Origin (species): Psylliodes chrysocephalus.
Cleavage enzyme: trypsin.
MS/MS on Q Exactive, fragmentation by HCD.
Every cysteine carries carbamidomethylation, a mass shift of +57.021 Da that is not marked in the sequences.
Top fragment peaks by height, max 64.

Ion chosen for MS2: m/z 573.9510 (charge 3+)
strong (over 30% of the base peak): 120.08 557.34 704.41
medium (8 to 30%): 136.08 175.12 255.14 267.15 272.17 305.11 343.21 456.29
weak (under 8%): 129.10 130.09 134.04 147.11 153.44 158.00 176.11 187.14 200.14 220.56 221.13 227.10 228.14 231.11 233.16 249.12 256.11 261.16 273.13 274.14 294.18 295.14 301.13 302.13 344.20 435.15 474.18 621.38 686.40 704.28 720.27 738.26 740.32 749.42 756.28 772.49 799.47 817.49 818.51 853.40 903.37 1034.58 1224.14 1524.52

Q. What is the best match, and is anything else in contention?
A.
1. FFGDDSSFLFTLAPR (confident, 99%)

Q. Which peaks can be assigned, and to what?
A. 175.12 [y1], 272.17 [y2], 343.21 [y3], 456.29 [y4], 557.34 [y5], 704.41 [y6], 817.49 [y7], 295.14 [b2], 756.28 [b7], 255.14 [y2-NH3], 686.40 [y6-H2O], 344.20 [y6-NH3(2+)], 799.47 [y7-H2O], 1034.58 [y9-NH3], 267.15 [a2], 221.13 [internal-FT-CO], 233.16 [internal-FL-CO], 249.12 [internal-FT], 261.16 [internal-FL], 435.15 [internal-FGDD], 120.08 [F immonium]

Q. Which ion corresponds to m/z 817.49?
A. The signal at m/z 817.49 is annotated y7: the last 7 residues (LFTLAPR), charge 1+.

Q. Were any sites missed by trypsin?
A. Zero.

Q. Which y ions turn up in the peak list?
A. y1, y2, y3, y4, y5, y6 and y7.